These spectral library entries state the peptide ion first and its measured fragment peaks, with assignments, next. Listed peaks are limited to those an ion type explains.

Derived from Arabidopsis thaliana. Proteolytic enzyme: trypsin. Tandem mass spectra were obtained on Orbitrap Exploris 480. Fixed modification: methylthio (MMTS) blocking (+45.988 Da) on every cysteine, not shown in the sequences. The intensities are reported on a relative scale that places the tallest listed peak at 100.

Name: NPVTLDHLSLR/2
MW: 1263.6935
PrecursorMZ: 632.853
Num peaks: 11
110.070 46 Imm-H
175.119 23 y1
212.104 19 b2
294.146 30 b3-17
311.171 22 b3
375.235 10 y3
394.204 14 b4-18
625.381 43 y5
740.401 36 y6
853.493 31 y7
954.540 100 y8
P(correct): 99%